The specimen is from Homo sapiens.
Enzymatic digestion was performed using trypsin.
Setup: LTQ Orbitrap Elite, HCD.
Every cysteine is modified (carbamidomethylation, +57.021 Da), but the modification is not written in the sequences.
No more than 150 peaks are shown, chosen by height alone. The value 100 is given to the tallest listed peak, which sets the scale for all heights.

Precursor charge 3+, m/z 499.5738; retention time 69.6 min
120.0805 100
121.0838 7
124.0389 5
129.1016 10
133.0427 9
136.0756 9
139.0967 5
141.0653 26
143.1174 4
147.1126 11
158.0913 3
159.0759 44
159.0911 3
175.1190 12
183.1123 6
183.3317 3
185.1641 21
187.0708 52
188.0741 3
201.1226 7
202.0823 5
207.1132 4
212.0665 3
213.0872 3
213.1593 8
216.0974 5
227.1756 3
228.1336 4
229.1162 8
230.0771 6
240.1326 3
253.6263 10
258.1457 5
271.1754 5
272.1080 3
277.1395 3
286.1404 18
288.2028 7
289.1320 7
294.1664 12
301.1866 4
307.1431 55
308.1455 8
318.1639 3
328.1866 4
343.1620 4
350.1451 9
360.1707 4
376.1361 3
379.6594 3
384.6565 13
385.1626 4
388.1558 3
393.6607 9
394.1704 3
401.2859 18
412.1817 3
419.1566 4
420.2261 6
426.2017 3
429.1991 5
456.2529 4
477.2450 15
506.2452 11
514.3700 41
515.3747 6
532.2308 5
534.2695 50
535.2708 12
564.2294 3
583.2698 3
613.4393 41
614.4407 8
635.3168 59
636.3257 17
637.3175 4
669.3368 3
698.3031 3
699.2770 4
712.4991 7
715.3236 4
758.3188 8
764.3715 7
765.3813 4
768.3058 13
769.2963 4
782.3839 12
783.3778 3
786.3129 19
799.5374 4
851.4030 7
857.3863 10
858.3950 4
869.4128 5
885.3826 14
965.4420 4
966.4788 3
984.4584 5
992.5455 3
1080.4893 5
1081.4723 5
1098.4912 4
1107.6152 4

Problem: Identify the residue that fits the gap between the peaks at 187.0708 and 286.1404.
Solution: Spacing 99.0696 -> valine (V), residue mass 99.0684.

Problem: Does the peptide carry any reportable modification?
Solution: Nope.

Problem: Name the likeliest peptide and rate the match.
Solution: GEVLDNSFTGGICK
ID confidence: 0.99

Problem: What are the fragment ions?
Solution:
y1 147.1126
y2 307.1431
y3 420.2261
y4 477.2450
y5 534.2695
y6 635.3168
y6^2 318.1639
y7 782.3839
y8 869.4128
y10 1098.4912
b2 187.0708
b3 286.1404
b7 715.3236
y1-H2O 129.1016
y2-H2O 289.1320
y7-H2O 764.3715
y8-H2O 851.4030
y9-H2O 965.4420
b7-NH3 698.3031
a2 159.0759
a3 258.1457
VL-CO internal 185.1641
EV-CO internal 201.1226
NS internal 202.0823
VL internal 213.1593
TGG internal 216.0974
GGI internal 228.1336
EV internal 229.1162
DN internal 230.0771
VLD internal 328.1866
LDN internal 343.1620
imm F 120.0805
imm C(cam) 133.0427
imm F M+1 121.0838
b2 M+1 188.0741
y2 M+1 308.1455
y5 M+1 535.2708
y6 M+1 636.3257
y7-H2O M+1 765.3813

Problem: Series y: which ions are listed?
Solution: y1, y2, y3, y4, y5, y6, y7, y8 and y10.

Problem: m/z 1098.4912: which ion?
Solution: Ion y10 is the peak at m/z 1098.4912: the last 10 residues (DNSFTGGICK), charge 1+.

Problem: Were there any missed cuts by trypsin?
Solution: The peptide contains none.